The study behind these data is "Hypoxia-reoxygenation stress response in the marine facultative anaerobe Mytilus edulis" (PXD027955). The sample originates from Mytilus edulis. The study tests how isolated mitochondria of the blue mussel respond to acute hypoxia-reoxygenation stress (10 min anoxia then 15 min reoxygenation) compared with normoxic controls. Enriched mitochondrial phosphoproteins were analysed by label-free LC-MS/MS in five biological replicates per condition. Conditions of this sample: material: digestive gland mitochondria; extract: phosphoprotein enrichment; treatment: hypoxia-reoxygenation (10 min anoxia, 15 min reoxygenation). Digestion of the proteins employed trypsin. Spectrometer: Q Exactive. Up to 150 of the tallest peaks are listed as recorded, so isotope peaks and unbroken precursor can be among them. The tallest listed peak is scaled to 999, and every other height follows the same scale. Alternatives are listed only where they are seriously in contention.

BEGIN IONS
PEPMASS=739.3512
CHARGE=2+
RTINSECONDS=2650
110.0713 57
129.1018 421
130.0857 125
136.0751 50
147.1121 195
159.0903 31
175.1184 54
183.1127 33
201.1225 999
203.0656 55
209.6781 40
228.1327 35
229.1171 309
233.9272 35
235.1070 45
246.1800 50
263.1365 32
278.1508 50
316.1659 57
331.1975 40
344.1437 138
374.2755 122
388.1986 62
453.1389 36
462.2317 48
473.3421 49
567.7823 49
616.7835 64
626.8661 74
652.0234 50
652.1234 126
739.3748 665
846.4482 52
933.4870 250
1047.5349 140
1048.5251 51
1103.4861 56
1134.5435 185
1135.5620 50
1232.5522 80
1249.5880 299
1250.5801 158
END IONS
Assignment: DIDSNSEDEVKVK
Probability: 99%
PTMs: none; Elemental formula: C60H100N16O27; Precursor mass error: -4.4 ppm; Explained intensity: 65%; Bond coverage: 9 of 12; Observed mass: 1476.688 Da
Ions assigned: y1-H2O at 129.1018, y1-NH3 at 130.0857, y1 at 147.1121, a2 at 201.1225, DS internal at 203.0656, b2 at 229.1171, y2 at 246.1800, b3 at 344.1437, y3 at 374.2755, y4 at 473.3421, y10²⁺ at 567.7823, y11-NH3²⁺ at 616.7835, y7 at 846.4482, y8 at 933.4870, y9 at 1047.5349, y10 at 1134.5435, y11-NH3 at 1232.5522, y11 at 1249.5880